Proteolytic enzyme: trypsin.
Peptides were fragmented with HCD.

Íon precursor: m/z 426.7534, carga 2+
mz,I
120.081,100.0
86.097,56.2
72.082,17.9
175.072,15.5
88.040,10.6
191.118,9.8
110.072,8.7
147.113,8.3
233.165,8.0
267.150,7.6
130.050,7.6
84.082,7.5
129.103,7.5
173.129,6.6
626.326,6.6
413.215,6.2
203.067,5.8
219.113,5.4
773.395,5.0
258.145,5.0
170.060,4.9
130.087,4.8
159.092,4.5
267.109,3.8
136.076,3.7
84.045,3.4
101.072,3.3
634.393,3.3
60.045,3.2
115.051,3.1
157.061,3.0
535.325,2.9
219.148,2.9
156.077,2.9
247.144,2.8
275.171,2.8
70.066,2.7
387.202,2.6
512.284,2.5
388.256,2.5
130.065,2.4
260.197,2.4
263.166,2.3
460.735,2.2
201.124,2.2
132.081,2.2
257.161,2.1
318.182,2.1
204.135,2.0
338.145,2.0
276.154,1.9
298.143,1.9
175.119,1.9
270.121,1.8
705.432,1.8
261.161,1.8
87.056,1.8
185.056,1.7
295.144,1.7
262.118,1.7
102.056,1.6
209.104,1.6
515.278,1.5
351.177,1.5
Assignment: FAVFLQK
Confidence: 0.99
Molecular formula: C43H65N9O9; Precursor error: +2.0 ppm; Share of listed intensity explained: 63%; Order not fixed by the main ion series: none
Assignments:
ion	m/z
imm(V)	72.082
imm(Q-17)	84.045
imm(K-17)	84.082
imm(L/I)	86.097
imm(Q)	101.072
imm(F)	120.081
y1-18	129.103
y1-17	130.087
y1	147.113
a2	191.118
b2	219.113
VF-28 internal	219.148
FL-28 internal	233.165
VF internal	247.144
y2-18	257.161
y2-17	258.145
FL internal	261.161
y2	275.171
b3	318.182
y3	388.256
y4	535.325
y5	634.393
y6	705.432